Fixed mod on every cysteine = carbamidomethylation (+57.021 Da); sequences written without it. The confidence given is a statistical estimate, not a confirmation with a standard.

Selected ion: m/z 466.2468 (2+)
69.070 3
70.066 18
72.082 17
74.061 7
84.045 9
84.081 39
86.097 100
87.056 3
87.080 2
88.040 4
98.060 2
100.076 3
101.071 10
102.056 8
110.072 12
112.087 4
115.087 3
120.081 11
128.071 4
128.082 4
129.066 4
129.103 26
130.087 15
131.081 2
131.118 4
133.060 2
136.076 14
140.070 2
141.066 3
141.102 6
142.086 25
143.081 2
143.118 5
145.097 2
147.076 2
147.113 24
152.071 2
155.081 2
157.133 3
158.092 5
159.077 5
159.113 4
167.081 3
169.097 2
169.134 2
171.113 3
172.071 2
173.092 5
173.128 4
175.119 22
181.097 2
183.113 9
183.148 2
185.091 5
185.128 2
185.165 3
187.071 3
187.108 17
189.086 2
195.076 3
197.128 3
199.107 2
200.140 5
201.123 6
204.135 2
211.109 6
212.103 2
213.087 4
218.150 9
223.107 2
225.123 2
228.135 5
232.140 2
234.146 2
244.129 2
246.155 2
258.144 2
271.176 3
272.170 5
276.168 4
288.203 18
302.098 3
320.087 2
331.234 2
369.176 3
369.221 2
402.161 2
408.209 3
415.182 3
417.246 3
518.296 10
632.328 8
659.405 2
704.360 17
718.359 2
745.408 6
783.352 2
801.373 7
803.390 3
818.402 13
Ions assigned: 175.12: y1+ | 288.20: y2+ | 417.25: y3+ | 518.30: y4+ | 704.36: y6+ | 818.40: y7+ | 228.14: b2+ | 158.09: y1-NH3+ | 271.18: y2-NH3+ | 801.37: y7-NH3+ | 211.11: b2-NH3+ | 200.14: a2+ | 402.16: internal NGET | 74.06: imm. T | 84.05: imm. E-H2O | 86.10: imm. L/I | 87.06: imm. N | 102.06: imm. E | 112.09: imm. R-NH3
ID: INGETELR
Match confidence: 0.99
Mods: none
Calculated monoisotopic mass: 930.4771 Da
Mass error: +2.1 ppm
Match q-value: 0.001
Protein: T-complex protein 1 subunit eta (cct-7, Q9TZS5)
Residues: 143-150
Organism: Caenorhabditis elegans
Precursor neutral mass: 930.479 Da
Residues whose order the peaks leave open: G3-E4

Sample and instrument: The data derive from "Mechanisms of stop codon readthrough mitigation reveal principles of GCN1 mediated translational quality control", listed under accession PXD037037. Species in the dataset: Caenorhabditis elegans and Homo sapiens. The digesting enzyme was trypsin. Instrument = Q Exactive HF; fragmentation = HCD.